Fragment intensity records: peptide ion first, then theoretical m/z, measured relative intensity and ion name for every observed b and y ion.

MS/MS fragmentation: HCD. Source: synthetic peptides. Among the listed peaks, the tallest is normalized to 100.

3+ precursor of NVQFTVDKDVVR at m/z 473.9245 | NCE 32
175.119 35 y1
214.119 28 b2
274.187 14 y2
308.692 12 y5(2+)
366.206 18 y6(2+)
373.256 49 y3
415.740 25 y7(2+)
466.264 49 y8(2+)
488.283 51 y4
539.798 67 y9(2+)
603.828 25 y10(2+)
616.378 61 y5
653.362 9 y11(2+)
731.405 100 y6
830.473 46 y7
931.521 70 y8
1078.589 14 y9

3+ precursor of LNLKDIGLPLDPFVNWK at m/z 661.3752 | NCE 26
147.113 2 y1
228.134 8 b2
333.192 4 y2
341.218 3 b3
395.716 41 y6(2+)
434.269 4 b8(2+)
447.235 10 y3
453.229 7 y7(2+)
482.795 9 b9(2+)
546.303 7 y4
558.298 100 y9(2+)
584.340 4 b5
596.850 3 b11(2+)
693.372 6 y5
697.424 6 b6
754.446 26 b7
790.425 73 y6
867.530 74 b8
905.452 35 y7
1018.536 9 y8
1077.667 2 b10
1115.588 15 y9
1192.694 6 b11

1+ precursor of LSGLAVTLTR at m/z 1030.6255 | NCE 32
175.119 100 y1
258.145 21 b3
389.251 14 y3
442.266 26 b5
490.298 24 y4
541.334 21 b6
642.382 26 b7
755.466 14 b8

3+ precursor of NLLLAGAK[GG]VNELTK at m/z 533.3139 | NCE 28
147.113 8 y1
228.134 42 b2
248.160 12 y2
341.218 26 b3
361.245 7 y3
454.302 3 b4
473.272 16 y7(2+)
490.287 6 y4
508.790 14 y8(2+)
525.340 1 b5
537.301 39 y9(2+)
572.820 82 y10(2+)
604.330 31 y5
619.349 2 b11(2+)
629.362 73 y11(2+)
685.904 100 y12(2+)
703.398 35 y6
742.446 7 y13(2+)
945.536 15 y7
1016.573 8 y8
1073.595 23 y9
1144.632 19 y10

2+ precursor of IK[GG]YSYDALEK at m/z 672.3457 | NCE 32
147.113 16 y1
276.155 12 y2
356.229 8 b2
389.239 10 y3
460.277 14 y4
519.293 6 b3
575.304 8 y5
606.325 2 b4
615.804 19 y9(2+)
738.367 10 y6
825.399 34 y7
884.415 4 b6
955.452 12 b7
988.462 100 y8
1068.536 3 b8
1197.579 3 b9
1230.600 12 y9

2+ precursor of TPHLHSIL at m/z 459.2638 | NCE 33
132.102 96 y1
199.108 50 b2
245.186 37 y2
293.658 63 b5(2+)
336.167 24 b3
337.174 100 b6(2+)
360.214 43 y6(2+)
393.716 15 b7(2+)
408.740 29 y7(2+)
449.251 24 b4
469.277 25 y4
582.361 9 y5
586.310 37 b5
673.342 86 b6
719.420 28 y6
786.426 5 b7
816.473 6 y7

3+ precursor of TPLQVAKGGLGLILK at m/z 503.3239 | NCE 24
147.113 13 y1
199.108 20 b2
260.197 9 y2
312.192 9 b3
328.739 4 y6(2+)
373.281 2 y3
398.240 2 b8(2+)
440.250 9 b4
449.808 13 y9(2+)
483.293 4 b10(2+)
485.326 17 y10(2+)
534.861 39 y11(2+)
539.319 9 b5
543.386 15 y5
568.345 13 b12(2+)
598.890 57 y12(2+)
610.356 15 b6
624.887 13 b13(2+)
655.432 100 y13(2+)
681.429 4 b14(2+)
703.958 56 y14(2+)
713.492 6 y7
738.451 4 b7
770.513 30 y8
898.608 6 y9
969.646 4 y10
1135.683 4 b12

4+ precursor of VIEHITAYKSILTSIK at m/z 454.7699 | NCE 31
147.113 62 y1
213.160 16 b2
240.134 7 b4(2+)
260.197 23 y2
347.229 19 y3
445.289 14 y8(2+)
448.277 42 y4
479.261 19 b4
492.292 50 y13(3+)
526.821 10 y9(2+)
535.307 22 y14(3+)
561.361 72 y5
573.001 50 y15(3+)
592.345 9 b5
612.864 43 y11(2+)
628.356 3 b11(2+)
669.406 41 y12(2+)
674.445 30 y6
693.393 3 b6
737.935 27 y13(2+)
761.477 100 y7
764.430 4 b7
802.456 15 y14(2+)
889.572 16 y8
927.493 7 b8
1052.635 6 y9
1123.672 5 y10
1224.720 10 y11